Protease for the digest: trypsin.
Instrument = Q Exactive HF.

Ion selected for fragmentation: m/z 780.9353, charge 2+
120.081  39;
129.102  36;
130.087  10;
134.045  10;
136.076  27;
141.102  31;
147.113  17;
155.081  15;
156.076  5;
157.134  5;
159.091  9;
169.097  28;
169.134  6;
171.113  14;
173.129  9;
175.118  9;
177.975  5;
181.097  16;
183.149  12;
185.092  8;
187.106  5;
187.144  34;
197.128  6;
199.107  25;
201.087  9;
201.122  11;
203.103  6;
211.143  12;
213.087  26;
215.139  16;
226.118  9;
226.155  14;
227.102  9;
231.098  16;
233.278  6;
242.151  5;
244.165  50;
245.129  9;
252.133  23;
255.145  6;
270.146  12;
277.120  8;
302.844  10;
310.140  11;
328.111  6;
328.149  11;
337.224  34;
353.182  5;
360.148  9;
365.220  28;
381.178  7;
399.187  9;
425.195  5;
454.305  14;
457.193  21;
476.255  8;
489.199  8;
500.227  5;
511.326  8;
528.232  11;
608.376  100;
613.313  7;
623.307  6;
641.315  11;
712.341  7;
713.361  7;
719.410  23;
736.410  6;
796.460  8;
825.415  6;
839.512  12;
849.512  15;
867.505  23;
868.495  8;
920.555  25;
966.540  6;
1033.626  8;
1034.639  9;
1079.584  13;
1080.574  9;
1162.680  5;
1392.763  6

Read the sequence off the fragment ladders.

Precursor (2+) at m/z 780.9353: neutral mass 1559.856 Da.

y series, reading in from the C-terminus, initial value water plus a proton (19.018):
y1 147.113: +128.095 = K
y2 244.165: +97.052 = P
y4 454.305: +210.140 = a gap (could be L/I + P, in either order)
y5 511.326: +57.021 = G
y6 608.376: +97.050 = P
y8 849.512: +241.136 = a gap (could be L/I + Q, in either order)
y9 920.555: +71.043 = A
y10 1033.626: +113.071 = L/I
y11 1162.680: +129.054 = E
y13 1392.763: +230.083 = a gap (could be E + T, in either order)
Whole peptide (MH+) minus the last y ion: 168.10 = a gap (could be A + P, in either order)

Here is the b series, read from the N-terminus and starting from a proton (1.007):
b2 169.097: +168.090 = a gap (could be A + P, in either order)
b3 270.146: +101.049 = T
b4 399.187: +129.041 = E
b5 528.232: +129.045 = E
b6 641.315: +113.083 = L/I
b7 712.341: +71.026 = A

Reading, N- to C-terminus: {168.090}TEELA{241.136}PG{210.140}PK (unresolved stretches are given as masses). L stands for leucine or isoleucine, which have the same mass.

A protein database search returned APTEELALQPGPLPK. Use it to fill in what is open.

The gap of 168.090 is AP, calculated 168.090.
The gap of 241.136 is LQ, calculated 241.143.
The gap of 210.140 is PL, calculated 210.137.
Whole peptide: calculated 1559.856 Da, measured 1559.856.

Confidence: very high
Identified fragments:
mz,ion
608.376,y6
244.165,y2
129.102,y1-18
141.102,a2
169.097,b2
365.220,int. PGPL
920.555,y9
719.410,y7-17
252.133,b3-18
457.193,int. PTEE
147.113,y1
849.512,y8
226.155,y2-18
454.305,y4
270.146,b3
528.232,b5
641.315,b6
310.140,int. PTE-18
328.149,int. PTE
130.087,y1-17
399.187,b4
1033.626,y10
511.326,y5
712.341,b7
381.178,b4-18
1392.763,y13
736.410,y14-18(2+)
623.307,b6-18
1162.680,y11
242.151,a3